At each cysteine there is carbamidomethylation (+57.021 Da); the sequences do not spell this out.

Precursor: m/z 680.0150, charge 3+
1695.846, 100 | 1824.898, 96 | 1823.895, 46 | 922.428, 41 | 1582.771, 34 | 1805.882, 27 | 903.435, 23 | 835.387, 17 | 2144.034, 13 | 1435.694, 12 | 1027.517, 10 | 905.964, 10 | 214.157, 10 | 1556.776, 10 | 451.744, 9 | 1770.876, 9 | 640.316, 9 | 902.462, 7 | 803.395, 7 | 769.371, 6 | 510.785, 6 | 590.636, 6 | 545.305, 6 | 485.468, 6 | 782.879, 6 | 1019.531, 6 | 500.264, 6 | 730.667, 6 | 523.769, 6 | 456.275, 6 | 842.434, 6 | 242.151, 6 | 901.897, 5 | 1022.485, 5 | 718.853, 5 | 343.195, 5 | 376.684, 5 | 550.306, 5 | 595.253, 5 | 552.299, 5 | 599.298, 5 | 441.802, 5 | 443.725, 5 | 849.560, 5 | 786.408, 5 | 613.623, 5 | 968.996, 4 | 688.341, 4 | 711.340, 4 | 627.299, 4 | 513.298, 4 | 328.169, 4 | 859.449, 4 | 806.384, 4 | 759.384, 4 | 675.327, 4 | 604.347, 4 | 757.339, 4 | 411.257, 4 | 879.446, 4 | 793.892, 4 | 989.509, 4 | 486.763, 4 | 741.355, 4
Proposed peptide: TIQLFGRNSVSGTYGYFK (0.90)
Mods: none
Molecular formula: C94H140N24O27
Theoretical neutral mass: 2037.0320 Da
Error: -4.3 ppm
Share of listed intensity explained: 62%
Cleavages seen: 7 of 17
Residues the ladder does not order: G6-V10, G12-K18
Peak annotations: 242.151 = int(IQ), 328.169 = int(GRN), 343.195 = b3, 456.275 = b4, 500.264 = b9-H2O++, 550.306 = b10-NH3++, 782.879 = b15-NH3++, 835.387 = y7, 903.435 = y16-H2O++, 922.428 = y8, 968.996 = y17++, 1435.694 = y13, 1582.771 = y14, 1695.846 = y15, 1805.882 = y16-H2O, 1823.895 = y16, 1824.898 = y16 isotope

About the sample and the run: The proteins had been digested by trypsin. The spectra were recorded on timsTOF Pro.